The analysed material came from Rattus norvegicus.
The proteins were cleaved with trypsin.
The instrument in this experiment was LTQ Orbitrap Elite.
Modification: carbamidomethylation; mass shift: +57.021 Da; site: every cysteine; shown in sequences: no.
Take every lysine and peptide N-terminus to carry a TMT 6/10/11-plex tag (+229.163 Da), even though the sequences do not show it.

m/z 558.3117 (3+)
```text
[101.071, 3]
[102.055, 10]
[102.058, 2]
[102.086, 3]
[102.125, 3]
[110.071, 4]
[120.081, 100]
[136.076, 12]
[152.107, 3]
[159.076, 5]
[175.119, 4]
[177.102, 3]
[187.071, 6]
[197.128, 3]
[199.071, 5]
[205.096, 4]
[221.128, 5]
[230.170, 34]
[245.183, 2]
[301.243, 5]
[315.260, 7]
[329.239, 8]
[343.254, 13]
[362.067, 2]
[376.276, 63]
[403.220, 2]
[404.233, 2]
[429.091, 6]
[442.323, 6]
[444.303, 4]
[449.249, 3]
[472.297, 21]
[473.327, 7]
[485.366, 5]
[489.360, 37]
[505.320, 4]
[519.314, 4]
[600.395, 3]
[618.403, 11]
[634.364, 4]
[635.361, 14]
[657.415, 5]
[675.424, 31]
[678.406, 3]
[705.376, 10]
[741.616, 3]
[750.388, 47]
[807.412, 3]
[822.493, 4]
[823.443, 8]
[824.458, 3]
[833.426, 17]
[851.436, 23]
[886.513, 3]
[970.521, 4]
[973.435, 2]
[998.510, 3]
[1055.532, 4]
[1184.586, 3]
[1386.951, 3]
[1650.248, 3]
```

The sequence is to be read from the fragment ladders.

Charge 3+ and m/z 558.3117 put the neutral mass of the precursor at 1671.913 Da.

y-ion series, C-terminus onward, starting at 19.018 (water plus a proton):
y1 376.276: +357.258 = K(+229.16)
y2 489.360: +113.084 = L/I
y3 618.403: +129.043 = E
y4 675.424: +57.021 = G
y5 822.493: +147.069 = F
Taking the last y ion from MH+ leaves 850.43 = an open gap

The b ions, taken from the N-terminus, build up from a proton (1.007):
b1 343.254: +342.247 = L/I with the terminal +229.16
b2 472.297: +129.043 = E
b3 635.361: +163.064 = Y
b4 750.388: +115.027 = D
b5 851.436: +101.048 = T
b6 998.510: +147.074 = F
b7 1055.532: +57.022 = G
Step from the final b ion to the whole peptide (MH+ - H2O): 599.38 = an open gap

IEYDTFGELK matches; calculated mass 1671.913 Da. Caveat: nothing in these steps tells L from I.

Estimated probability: 99%
What each peak is: 102.055 immonium E; 120.081 immonium F; 136.076 immonium Y; 159.076 internal GE-CO; 177.102 internal FG-CO; 187.071 internal GE; 205.096 internal FG; 230.170 whole tag; 245.183 y2(2+); 315.260 a1; 343.254 b1; 376.276 y1; 444.303 a2; 472.297 b2; 489.360 y2; 600.395 y3-H2O; 618.403 y3; 635.361 b3; 657.415 y4-H2O; 675.424 y4; 750.388 b4; 822.493 y5; 823.443 a5; 833.426 b5-H2O; 851.436 b5; 998.510 b6; 1055.532 b7